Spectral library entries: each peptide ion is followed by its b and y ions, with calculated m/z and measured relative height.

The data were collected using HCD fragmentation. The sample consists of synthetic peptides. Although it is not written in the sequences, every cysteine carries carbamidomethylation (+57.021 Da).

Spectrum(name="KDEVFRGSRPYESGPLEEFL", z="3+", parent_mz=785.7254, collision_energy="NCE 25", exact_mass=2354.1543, peaks=[
    (132.102,111,"y1"),
    (279.170,333,"y2"),
    (408.213,20,"y3"),
    (537.255,10,"y4"),
    (732.865,30,"b12²⁺"),
    (804.892,71,"b14²⁺"),
    (853.418,30,"b15²⁺"),
    (909.960,202,"b16²⁺"),
    (974.482,364,"b17²⁺"),
    (1039.003,1000,"b18²⁺"),
    (1056.523,51,"y18²⁺"),
    (1112.537,182,"b19²⁺"),
    (1114.037,40,"y19²⁺")
])

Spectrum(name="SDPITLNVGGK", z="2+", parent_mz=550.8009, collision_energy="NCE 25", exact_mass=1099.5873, peaks=[
    (203.066,40,"b2"),
    (300.119,30,"b3"),
    (413.203,20,"b4"),
    (449.771,1000,"y9²⁺"),
    (474.267,20,"y5"),
    (507.285,20,"y10²⁺"),
    (514.251,10,"b5"),
    (587.351,40,"y6"),
    (688.399,180,"y7"),
    (801.483,40,"y8"),
    (898.536,90,"y9")
])

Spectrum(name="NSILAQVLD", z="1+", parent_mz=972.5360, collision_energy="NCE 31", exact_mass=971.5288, peaks=[
    (202.082,230,"b2"),
    (247.129,50,"y2"),
    (315.166,1000,"b3"),
    (346.197,50,"y3"),
    (428.250,470,"b4"),
    (474.256,80,"y4"),
    (499.287,300,"b5"),
    (627.346,200,"b6"),
    (726.414,260,"b7")
])